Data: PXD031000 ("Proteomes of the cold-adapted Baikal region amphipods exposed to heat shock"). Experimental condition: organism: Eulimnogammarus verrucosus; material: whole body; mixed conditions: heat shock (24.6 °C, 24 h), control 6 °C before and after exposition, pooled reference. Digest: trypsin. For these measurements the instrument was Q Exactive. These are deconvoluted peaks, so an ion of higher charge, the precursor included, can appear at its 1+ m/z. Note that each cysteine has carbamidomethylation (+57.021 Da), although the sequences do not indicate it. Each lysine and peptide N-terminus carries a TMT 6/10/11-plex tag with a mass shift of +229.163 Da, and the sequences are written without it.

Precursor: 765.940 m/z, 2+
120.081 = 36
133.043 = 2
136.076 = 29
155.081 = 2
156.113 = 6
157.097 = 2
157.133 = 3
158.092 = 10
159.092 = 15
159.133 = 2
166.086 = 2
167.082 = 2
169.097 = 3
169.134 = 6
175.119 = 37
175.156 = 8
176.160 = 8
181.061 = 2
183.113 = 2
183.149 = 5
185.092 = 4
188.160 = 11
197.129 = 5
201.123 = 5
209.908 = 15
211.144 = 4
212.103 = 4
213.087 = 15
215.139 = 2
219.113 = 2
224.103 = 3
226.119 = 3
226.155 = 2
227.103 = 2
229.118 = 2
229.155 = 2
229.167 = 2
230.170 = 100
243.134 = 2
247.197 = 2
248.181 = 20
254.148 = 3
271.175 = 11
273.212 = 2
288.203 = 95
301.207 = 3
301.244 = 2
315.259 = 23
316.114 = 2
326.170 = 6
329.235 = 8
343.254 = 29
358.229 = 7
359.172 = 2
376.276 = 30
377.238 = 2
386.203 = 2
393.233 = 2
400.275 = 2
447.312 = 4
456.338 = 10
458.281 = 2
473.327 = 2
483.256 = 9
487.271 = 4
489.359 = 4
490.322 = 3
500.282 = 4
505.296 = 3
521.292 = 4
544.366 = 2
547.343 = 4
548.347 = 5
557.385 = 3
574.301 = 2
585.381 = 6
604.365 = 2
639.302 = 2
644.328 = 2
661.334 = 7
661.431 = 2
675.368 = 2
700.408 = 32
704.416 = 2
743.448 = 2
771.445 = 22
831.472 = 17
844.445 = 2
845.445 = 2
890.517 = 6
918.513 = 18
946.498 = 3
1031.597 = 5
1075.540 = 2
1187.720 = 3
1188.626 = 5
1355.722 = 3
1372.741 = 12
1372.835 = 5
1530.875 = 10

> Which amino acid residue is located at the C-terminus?
R, that is, arginine.

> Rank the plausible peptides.
#1 LLEDAFLPDLR (firm, 99%)

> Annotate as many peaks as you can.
[(120.08, "immonium F"), (158.09, "y1-NH3"), (175.12, "y1"), (183.15, "int LP-CO"), (185.09, "int PD-CO"), (201.12, "int DL-CO"), (211.14, "int LP"), (213.09, "int PD"), (215.14, "int LE-CO"), (219.11, "int AF"), (229.12, "int DL"), (230.17, "intact tag"), (243.13, "int LE"), (271.18, "y2-NH3"), (288.20, "y2"), (315.26, "a1"), (316.11, "int EDA"), (326.17, "int LPD"), (343.25, "b1"), (386.20, "y3-NH3"), (456.34, "b2"), (483.26, "y4-NH3"), (500.28, "y4"), (557.39, "a3"), (585.38, "b3"), (700.41, "b4"), (743.45, "a5"), (771.45, "b5"), (831.47, "y7"), (890.52, "a6"), (918.51, "b6"), (946.50, "y8"), (1031.60, "b7"), (1075.54, "y9"), (1188.63, "y10"), (1530.88, "precursor")]

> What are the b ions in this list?
b1, b2, b3, b4, b5, b6 and b7.

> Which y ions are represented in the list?
y1, y2, y4, y7, y8, y9 and y10.

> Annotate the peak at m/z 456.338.
Identity of m/z 456.338: b2 - the first 2 residues (LL), charge 1+.

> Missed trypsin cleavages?
The peptide contains none.